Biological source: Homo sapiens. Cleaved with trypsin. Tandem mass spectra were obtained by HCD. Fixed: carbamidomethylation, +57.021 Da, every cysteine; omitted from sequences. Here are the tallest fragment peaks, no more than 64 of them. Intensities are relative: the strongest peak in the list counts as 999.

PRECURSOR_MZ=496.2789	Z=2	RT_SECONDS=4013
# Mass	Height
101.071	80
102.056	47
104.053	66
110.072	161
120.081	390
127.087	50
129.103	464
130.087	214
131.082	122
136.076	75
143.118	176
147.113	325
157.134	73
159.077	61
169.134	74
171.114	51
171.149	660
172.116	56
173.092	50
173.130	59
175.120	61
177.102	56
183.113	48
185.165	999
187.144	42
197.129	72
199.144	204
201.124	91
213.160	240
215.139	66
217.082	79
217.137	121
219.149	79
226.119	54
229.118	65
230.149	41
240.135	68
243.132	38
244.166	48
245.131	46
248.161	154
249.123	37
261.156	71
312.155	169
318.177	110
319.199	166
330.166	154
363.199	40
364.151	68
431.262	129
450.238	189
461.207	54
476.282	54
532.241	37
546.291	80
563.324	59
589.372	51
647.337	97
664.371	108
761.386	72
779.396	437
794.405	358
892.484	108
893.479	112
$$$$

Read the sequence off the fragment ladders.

The precursor is at m/z 496.2789, its charge is 2+, and its neutral mass is 990.543 Da.

y ladder, read from the C-terminal end, beginning with water plus a proton (19.018):
y1 147.113: +128.095 = K
y2 248.161: +101.048 = T
y3 319.199: +71.038 = A
y4 450.238: +131.039 = M
y5 563.324: +113.086 = L/I
y6 664.371: +101.047 = T
y7 779.396: +115.025 = D
y8 892.484: +113.088 = L/I
Last y -> MH+ (whole peptide): 99.07 = V

We match the spectrum to VLDTIMATK, calculated mass 990.542 Da. These steps cannot tell L from I.

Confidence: 99%
Annotated peaks:
- 104.05: M immonium
- 129.10: y1-H2O
- 130.09: y1-NH3
- 147.11: y1
- 185.17: a2
- 213.16: b2
- 230.15: y2-H2O
- 248.16: y2
- 312.16: int. LDT-H2O
- 319.20: y3
- 330.17: int. LDT
- 450.24: y4
- 461.21: int. DTIM
- 546.29: y5-NH3
- 563.32: y5
- 664.37: y6
- 761.39: y7-H2O
- 779.40: y7
- 892.48: y8
- 893.48: y8 M+1